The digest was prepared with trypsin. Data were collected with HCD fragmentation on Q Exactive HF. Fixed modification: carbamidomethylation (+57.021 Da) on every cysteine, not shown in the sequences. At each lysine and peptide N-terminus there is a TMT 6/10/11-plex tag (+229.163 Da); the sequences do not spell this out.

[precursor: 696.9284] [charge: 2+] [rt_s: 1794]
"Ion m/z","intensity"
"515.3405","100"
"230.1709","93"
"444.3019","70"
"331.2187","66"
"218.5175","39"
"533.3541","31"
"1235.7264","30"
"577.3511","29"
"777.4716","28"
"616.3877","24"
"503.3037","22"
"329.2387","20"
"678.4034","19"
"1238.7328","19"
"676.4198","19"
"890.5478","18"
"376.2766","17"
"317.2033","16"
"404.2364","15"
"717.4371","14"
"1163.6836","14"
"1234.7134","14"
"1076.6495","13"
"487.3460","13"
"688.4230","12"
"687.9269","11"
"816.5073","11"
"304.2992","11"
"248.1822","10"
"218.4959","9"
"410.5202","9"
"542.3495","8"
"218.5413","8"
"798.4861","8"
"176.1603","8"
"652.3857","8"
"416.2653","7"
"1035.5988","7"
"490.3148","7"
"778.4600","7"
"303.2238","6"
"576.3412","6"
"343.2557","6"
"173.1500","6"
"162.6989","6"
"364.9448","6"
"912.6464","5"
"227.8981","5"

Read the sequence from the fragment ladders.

For precursor m/z 696.9284 and charge 2+: neutral mass 1391.842 Da.

y fragments, read from the C-terminus, starting with one water and one proton (19.018):
y1 376.2766: +357.2588 = K(+229.16)
y2 490.3148: +114.0382 = N
y3 577.3511: +87.0363 = S
y4 676.4198: +99.0687 = V
y5 777.4716: +101.0518 = T
y6 890.5478: +113.0762 = L/I
y8 1076.6495: +186.1017 = a gap consistent with S + V
Delta (MH+ - last y): 316.20 = S with the terminal +229.16

Here is the b series, read from the N-terminus and starting from a proton (1.007):
b1 317.2033: +316.1960 = S with the terminal +229.16
b2 404.2364: +87.0331 = S
b3 503.3037: +99.0673 = V
b4 616.3877: +113.0840 = L/I
b5 717.4371: +101.0494 = T
b6 816.5073: +99.0702 = V
(MH+ - H2O) less the final b ion: 558.33 = a gap, left open

SSVLTVSNK, calculated mass 1391.839 Da, is the peptide that was matched. The masses do not tell L from I, so that choice is not read from the ladders.

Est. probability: 99%
Fragment matches:
| m/z | ion |
|---|---|
| 230.1709 | tag ion |
| 317.2033 | b(1) |
| 376.2766 | y(1) |
| 404.2364 | b(2) |
| 490.3148 | y(2) |
| 503.3037 | b(3) |
| 577.3511 | y(3) |
| 616.3877 | b(4) |
| 676.4198 | y(4) |
| 687.9269 | p-H2O²⁺ |
| 688.4230 | p-NH3²⁺ |
| 717.4371 | b(5) |
| 777.4716 | y(5) |
| 798.4861 | b(6)-H2O |
| 816.5073 | b(6) |
| 890.5478 | y(6) |
| 1076.6495 | y(8) |